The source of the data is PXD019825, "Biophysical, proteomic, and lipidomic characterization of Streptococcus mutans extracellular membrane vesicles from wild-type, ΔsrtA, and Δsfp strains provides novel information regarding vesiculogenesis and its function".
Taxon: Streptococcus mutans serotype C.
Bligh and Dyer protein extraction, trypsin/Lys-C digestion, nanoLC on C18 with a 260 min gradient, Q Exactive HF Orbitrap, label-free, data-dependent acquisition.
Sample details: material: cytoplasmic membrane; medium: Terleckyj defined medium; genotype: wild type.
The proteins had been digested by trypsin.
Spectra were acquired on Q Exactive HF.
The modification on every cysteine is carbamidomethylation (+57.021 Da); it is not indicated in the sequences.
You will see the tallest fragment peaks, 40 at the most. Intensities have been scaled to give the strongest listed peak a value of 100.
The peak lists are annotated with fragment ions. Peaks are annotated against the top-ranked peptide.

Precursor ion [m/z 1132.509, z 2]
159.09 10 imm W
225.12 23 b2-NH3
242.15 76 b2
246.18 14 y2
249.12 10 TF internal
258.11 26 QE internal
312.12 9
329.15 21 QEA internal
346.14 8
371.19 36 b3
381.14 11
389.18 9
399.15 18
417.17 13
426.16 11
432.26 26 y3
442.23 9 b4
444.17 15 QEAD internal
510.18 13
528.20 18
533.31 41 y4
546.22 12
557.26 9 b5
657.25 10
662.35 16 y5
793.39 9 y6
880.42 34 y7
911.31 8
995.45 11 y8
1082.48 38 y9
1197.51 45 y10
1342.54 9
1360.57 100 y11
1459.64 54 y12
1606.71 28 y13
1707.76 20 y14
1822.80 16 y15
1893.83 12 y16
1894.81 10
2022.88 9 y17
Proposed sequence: IQEADTFVYDSDSMETWVK (99%)
Mods: none
Elemental formula: C100H146N22O36S
Theoretical neutral mass: 2262.9991 Da
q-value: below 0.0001
Source protein: Zinc ABC transporter substrate-binding protein AdcA (IGS65_001820, A0AAX1K462)
Residues: 82-100
Order not shown by the fragments: I1-Q2, V18-K19